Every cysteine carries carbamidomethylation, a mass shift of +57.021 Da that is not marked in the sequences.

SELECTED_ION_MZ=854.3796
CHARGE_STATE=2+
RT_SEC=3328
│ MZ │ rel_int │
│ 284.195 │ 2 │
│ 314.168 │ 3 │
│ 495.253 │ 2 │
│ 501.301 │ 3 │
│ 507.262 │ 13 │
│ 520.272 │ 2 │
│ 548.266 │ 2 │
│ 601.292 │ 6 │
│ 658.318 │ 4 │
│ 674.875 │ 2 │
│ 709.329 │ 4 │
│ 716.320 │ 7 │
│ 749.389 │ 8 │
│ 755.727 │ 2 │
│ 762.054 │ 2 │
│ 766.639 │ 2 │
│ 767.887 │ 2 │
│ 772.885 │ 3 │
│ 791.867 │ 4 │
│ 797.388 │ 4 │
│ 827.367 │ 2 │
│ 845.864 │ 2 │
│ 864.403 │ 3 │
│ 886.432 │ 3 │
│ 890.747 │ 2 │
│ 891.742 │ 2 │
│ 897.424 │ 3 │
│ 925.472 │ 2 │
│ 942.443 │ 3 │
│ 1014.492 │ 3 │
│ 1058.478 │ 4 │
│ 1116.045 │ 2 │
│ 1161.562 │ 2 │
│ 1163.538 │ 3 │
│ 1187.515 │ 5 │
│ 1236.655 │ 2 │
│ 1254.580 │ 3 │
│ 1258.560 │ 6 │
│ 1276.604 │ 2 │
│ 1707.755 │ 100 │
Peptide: SSEENFQEVYNFSK - very likely
PTMs: none | Precursor error: +1.3 ppm | Intensity explained: 51% | From protein: 3-hydroxyacyl-CoA dehydrogenase (CPM_0172, A0A1N5SFC5) | Residues: 160-173 | Species: Cuniculiplasma divulgatum | Neutral mass: 1706.745 Da
Explained peaks:
1707.755  p
658.318  y5
1014.492  y8
886.432  y7
845.864  p-NH3++
495.253  y4
1161.562  y9

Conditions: Sample from Cuniculiplasma divulgatum. Sample conditions: strain: S5 (JCM 30642T); material: cells; medium: modified DSMZ medium 88. The protease here was trypsin.